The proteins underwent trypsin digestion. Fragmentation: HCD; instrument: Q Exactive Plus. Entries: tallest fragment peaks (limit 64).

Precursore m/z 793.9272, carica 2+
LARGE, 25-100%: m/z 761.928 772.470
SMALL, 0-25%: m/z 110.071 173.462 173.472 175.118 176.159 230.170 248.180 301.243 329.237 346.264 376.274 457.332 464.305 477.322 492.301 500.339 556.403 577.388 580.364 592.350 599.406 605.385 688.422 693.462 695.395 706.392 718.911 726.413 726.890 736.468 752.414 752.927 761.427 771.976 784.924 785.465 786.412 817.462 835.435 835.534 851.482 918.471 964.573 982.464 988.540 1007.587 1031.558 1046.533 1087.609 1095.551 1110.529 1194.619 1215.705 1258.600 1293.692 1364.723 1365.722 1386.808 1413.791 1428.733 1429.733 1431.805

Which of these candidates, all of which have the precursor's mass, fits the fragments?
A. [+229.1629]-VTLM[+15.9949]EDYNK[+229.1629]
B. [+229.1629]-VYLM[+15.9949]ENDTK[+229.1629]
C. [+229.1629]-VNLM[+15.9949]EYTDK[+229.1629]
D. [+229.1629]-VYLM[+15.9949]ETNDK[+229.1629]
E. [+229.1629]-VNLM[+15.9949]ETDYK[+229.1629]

Which one? B, [+229.1629]-VYLM[+15.9949]ENDTK[+229.1629].

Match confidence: 99%
Identified fragments: 376.274 y1; 477.322 y2; 592.350 y3; 706.392 y4; 835.435 y5; 982.464 y6; 1095.551 y7; 1258.600 y8; 329.237 b1; 492.301 b2; 605.385 b3; 752.414 b4; 1110.529 b7; 918.471 y6-CH4SO; 1031.558 y7-CH4SO; 1194.619 y8-CH4SO; 688.422 b4-CH4SO; 817.462 b5-CH4SO; 1046.533 b7-CH4SO; 301.243 a1; 464.305 a2; 577.388 a3; 761.928 precursor-CH4SO²⁺; 784.924 precursor-H2O²⁺; 230.170 whole tag